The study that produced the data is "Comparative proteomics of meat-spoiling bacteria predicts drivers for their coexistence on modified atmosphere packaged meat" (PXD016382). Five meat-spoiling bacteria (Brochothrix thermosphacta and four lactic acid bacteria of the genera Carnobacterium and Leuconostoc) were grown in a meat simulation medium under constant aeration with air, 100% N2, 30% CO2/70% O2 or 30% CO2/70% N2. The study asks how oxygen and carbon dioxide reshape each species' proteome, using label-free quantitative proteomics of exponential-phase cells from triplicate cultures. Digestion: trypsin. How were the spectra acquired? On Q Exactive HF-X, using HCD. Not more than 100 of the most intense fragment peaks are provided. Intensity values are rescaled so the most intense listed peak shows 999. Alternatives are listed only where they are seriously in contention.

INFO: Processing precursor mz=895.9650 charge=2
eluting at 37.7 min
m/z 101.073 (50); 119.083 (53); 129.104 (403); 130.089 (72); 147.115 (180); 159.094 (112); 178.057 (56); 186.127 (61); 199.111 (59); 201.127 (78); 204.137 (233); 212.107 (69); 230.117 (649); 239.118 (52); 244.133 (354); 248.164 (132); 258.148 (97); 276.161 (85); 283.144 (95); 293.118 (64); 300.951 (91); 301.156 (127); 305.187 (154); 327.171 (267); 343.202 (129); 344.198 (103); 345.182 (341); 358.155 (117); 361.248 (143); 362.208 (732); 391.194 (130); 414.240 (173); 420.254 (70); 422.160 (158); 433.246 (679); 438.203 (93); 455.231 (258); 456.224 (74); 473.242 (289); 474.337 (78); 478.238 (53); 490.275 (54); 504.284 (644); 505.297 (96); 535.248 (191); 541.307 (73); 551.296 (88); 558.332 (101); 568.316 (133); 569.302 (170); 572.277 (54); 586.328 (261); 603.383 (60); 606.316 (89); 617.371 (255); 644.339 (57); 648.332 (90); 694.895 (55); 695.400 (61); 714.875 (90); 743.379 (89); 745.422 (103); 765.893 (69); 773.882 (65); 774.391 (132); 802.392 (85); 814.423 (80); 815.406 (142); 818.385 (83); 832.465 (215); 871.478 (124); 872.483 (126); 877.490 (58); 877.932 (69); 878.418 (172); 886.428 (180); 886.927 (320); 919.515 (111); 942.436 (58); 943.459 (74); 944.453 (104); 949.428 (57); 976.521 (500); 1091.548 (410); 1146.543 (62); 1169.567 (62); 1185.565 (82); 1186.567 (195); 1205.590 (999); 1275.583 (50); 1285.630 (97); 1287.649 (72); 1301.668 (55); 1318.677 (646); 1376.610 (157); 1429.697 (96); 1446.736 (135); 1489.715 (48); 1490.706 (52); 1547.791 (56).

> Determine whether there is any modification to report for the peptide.
Negative.

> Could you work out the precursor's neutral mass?
M = (m/z − 1.00728) × 2 = 1789.915 Da.

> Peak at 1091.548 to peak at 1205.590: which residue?
The residue matching the gap of 114.042 is asparagine (N), residue mass 114.043.

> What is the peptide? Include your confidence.
SGVTQLNDGSSQLAAGTGK - 0.99

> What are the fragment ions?
101.073  Q immonium
129.104  y1-H2O
130.089  y1-NH3
147.115  y1
186.127  y2-H2O
201.127  internal-VT
204.137  y2
212.107  internal-TQ-H2O
230.117  internal-TQ
244.133  b3
258.148  internal-GVT
301.156  internal-AAGT
305.187  y3
327.171  b4-H2O
343.202  internal-TQL
344.198  y4-H2O
345.182  b4
362.208  y4
433.246  y5
455.231  b5-H2O
473.242  b5
504.284  y6
558.332  a6
568.316  b6-H2O
569.302  b6-NH3
586.328  b6
617.371  y7
774.391  y16 2+
815.406  b8
832.465  y9
942.436  b10-NH3
976.521  y11
1091.548  y12
1205.590  y13
1318.677  y14
1446.736  y15
1547.791  y16

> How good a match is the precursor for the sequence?
Computed m/z 895.9476, giving +19.4 ppm error.

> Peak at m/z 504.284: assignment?
m/z 504.284 is identified as y6, representing the last 6 residues (AAGTGK), charge 1+.

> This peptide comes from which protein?
YhgE/Pip domain-containing protein (RAK27_01965, A0AAW9K0X0, Carnobacterium maltaromaticum), residues 528 to 546.

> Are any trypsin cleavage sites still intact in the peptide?
No.